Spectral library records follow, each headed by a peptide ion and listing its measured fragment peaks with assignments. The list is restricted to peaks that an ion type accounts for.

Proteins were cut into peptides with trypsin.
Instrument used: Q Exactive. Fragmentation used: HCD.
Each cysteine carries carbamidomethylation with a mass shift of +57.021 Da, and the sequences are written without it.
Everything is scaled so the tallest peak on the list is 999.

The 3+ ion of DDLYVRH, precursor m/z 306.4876
  86.097	999 = imm. L/I
  136.076	709 = imm. Y
  287.658	540 = y4++
  88.040	526 = a1+
  411.246	385 = y3+
  72.082	343 = imm. V
  574.309	292 = y4+
  206.127	250 = y3++
  156.077	228 = y1+
  110.072	190 = imm. H
  312.178	159 = y2+
  203.066	103 = a2+
  344.201	69 = y5++
P(correct): 99%

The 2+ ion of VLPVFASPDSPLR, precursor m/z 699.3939
  989.504	999 = y9+
  120.081	651 = imm. F
  771.400	523 = y7+
  684.368	519 = y6+
  593.317	494 = y11++
  842.437	485 = y8+
  1185.625	365 = y11+
  175.119	326 = y1+
  185.165	321 = a2+
  344.197	256 = int. PVF
  415.232	237 = int. PVFA
  213.160	197 = b2+
  1088.573	156 = y10+
  502.266	154 = int. PVFAS
P(correct): 99%

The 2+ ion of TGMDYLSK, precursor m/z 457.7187
  86.097	999 = imm. L/I
  74.061	629 = a1+
  129.102	479 = y1-H2O+
  159.076	293 = b2+
  104.053	288 = imm. M
  131.082	270 = a2+
  84.081	237 = imm. K-NH3
  234.145	236 = y2+
  136.076	221 = imm. Y
  625.318	197 = y5+
  756.358	188 = y6+
  813.380	175 = y7+
  147.113	135 = y1+
  201.123	129 = int. LS
  510.292	106 = y4+
  173.128	92 = int. LS-CO
  130.086	87 = y1-NH3+
P(correct): 99%

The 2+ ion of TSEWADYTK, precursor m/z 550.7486
  783.364	999 = y6+
  161.092	998 = a2+
  597.287	964 = y5+
  189.087	767 = b2+
  171.076	631 = b2-H2O+
  912.412	537 = y7+
  84.045	530 = imm. E-H2O
  102.055	517 = imm. E
  129.102	513 = y1-H2O+
  526.251	500 = y4+
  147.113	467 = y1+
  411.222	462 = y3+
  300.119	445 = b3-H2O+
  136.076	436 = imm. Y
  159.091	397 = imm. W
  248.160	369 = y2+
  84.081	332 = imm. K-NH3
P(correct): 99%